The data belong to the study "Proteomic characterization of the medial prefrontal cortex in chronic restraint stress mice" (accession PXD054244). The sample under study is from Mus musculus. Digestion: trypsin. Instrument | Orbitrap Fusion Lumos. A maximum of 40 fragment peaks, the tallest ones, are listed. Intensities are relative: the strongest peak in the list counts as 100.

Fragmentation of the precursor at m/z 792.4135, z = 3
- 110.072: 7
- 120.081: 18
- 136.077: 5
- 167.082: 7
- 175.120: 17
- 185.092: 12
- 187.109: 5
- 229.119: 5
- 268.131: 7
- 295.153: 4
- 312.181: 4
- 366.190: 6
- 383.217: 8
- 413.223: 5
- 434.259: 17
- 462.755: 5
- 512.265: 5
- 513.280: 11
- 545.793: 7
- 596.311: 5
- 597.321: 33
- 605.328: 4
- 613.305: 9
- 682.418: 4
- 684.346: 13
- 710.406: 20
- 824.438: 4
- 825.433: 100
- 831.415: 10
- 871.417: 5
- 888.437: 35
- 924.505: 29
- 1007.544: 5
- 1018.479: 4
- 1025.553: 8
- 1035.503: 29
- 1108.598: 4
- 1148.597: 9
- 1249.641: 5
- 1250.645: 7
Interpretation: [TMTpro]-EYIDVTTTLFGFATEAHR
Assignment confidence: very high, 99%
Elemental formula: C102[13C]7H164N24[15N]2O33; Calculated mass: 2374.2130 Da; Backbone bonds with an ion: 17 of 17; Source protein: Nesprin-1 (Syne1, Q6ZWR6); Location: 712-729; Organism: Mus musculus; Residues the ladder does not order: none
Annotated peaks:
175.120: y1
312.181: y2
383.217: y3
512.265: y4
613.305: y5
684.346: y6
831.415: y7
888.437: y8
1035.503: y9
1148.597: y10
1249.641: y11
434.259: b1
597.321: b2
710.406: b3
825.433: b4
924.505: b5
1025.553: b6
295.153: y2-NH3
366.190: y3-NH3
871.417: y8-NH3
1018.479: y9-NH3
1007.544: b6-H2O
1108.598: b7-H2O
682.418: a3
229.119: int ID
110.072: H immonium
120.081: F immonium
136.077: Y immonium
1250.645: y11 isotope